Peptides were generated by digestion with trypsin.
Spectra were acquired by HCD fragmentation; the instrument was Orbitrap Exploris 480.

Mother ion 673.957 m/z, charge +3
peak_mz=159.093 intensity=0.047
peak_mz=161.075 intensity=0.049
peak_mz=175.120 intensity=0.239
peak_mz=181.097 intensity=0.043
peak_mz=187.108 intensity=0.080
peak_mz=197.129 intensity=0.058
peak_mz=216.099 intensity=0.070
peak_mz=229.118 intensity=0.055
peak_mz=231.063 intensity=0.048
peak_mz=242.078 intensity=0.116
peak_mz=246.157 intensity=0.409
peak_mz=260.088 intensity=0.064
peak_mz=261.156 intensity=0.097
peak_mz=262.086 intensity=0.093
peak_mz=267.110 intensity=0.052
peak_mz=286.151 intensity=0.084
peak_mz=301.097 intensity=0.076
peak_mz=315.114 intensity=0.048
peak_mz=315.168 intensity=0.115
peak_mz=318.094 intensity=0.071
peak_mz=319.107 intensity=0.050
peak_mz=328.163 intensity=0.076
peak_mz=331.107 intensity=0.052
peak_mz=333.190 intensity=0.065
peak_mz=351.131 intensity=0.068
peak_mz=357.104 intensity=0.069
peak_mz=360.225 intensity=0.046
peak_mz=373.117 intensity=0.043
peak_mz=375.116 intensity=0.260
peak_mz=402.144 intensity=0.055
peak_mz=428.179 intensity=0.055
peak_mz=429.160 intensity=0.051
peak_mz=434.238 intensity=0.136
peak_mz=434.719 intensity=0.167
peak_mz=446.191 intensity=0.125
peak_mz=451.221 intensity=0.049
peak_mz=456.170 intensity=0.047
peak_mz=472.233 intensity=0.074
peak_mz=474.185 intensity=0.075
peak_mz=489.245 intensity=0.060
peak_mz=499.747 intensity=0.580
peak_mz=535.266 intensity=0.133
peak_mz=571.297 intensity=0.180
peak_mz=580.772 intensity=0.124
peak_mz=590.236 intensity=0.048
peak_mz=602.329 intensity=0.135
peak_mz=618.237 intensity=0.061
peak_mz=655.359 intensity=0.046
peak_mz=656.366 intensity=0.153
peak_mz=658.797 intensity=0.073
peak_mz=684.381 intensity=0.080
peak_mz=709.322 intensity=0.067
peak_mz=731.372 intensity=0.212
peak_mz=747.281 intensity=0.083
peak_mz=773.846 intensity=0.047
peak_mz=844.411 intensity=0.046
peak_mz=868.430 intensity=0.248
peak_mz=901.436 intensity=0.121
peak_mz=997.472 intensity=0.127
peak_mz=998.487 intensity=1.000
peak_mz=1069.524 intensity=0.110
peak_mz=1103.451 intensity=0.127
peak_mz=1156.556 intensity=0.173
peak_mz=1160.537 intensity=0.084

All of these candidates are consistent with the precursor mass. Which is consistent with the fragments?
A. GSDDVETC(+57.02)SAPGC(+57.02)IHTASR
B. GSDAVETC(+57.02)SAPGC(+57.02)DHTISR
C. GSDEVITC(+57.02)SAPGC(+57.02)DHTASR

Pick A, GSDDVETC(+57.02)SAPGC(+57.02)IHTASR. A count of matched b and y ions gives 20 for A, 2 for B and 6 for C.

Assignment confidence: 0.99
Fragment ions: y1 175.120 | y3 333.190 | y4 434.238 | y5 571.297 | y5 2+ 286.151 | y6 684.381 | y7 844.411 | y8 901.436 | y8 2+ 451.221 | y9 998.487 | y9 2+ 499.747 | y10 1069.524 | y10 2+ 535.266 | y11 1156.556 | y12 2+ 658.797 | y13 2+ 709.322 | y14 2+ 773.846 | b3 260.088 | b4 375.116 | b5 474.185 | b3-H2O 242.078 | b4-H2O 357.104 | b5-H2O 456.170 | a5 446.191 | int VE 229.118 | int DD 231.063 | int TC(+57.02) 262.086 | int C(+57.02)SA-H2O 301.097 | int PGC(+57.02) 315.114 | int SDD 318.094 | int C(+57.02)SA 319.107
Apparently also in the isolation window: GMYEHELQDAR, charge 2, m/z 674.80; its peaks: y2 246.157 | y4 489.245 | y5 602.329 | b5 618.237 | y6 731.372 | b6 747.281 | y7 868.430 | y8 997.472 | b9 1103.451 | y9 1160.537